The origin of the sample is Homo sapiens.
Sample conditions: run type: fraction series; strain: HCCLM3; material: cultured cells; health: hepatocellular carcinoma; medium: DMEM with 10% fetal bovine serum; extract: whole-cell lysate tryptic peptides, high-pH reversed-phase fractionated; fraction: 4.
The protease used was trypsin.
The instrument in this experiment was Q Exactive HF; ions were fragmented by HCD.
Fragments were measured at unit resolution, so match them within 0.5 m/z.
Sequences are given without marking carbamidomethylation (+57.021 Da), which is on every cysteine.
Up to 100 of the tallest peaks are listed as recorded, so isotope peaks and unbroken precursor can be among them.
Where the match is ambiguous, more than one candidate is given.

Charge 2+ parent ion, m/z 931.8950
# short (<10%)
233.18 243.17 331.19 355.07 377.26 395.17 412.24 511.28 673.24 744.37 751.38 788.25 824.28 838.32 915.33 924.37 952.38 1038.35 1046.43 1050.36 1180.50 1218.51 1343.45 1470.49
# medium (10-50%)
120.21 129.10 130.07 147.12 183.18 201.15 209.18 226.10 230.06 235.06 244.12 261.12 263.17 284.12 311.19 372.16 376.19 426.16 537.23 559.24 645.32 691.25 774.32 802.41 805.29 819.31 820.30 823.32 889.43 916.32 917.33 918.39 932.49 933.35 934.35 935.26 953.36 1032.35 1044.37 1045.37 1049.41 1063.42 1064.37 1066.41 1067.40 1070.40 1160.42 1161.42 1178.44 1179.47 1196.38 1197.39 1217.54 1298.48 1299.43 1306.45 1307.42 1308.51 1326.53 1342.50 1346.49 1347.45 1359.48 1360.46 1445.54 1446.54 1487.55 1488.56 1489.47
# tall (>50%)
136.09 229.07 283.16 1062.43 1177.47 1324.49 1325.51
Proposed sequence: IDFYFDENPYFENK with a sodium ion in place of a proton (+21.982 Da) (unlocalised)
Confidence in the match: fairly confident
Identified fragments: b2 = 229.07 | y10 = 1324.49 | imm. Y = 136.09 | y8 = 1062.43 | y10 M+1 = 1325.51 | y9 = 1177.47 | y2 = 261.12 | imm. F = 120.21 | b7-H2O = 934.35 | y1-H2O = 129.10 | a2 = 201.15 | b3 = 376.19 | y9 M+1 = 1178.44 | y8 M+1 = 1063.42 | y1 = 147.12 | y8-NH3 = 1045.37 | b8 = 1066.41 | b8-NH3 = 1049.41 | a10 = 1298.48 | y9-NH3 = 1160.42 | y11 = 1487.55 | y2-NH3 = 244.12 | a11 = 1445.54 | b7-H2O M+1 = 935.26 | y3-H2O = 372.16 | b8 M+1 = 1067.40 | y11 M+1 = 1488.56 | y4 = 537.23 | y9-NH3 M+1 = 1161.42 | b8-NH3 M+1 = 1050.36 | y8-NH3 M+1 = 1046.43 | y11^2 = 744.37 | a7 = 924.37 | b3 M+1 = 377.26 | b7 = 952.38 | a4 = 511.28 | y2-H2O = 243.17 | a8 = 1038.35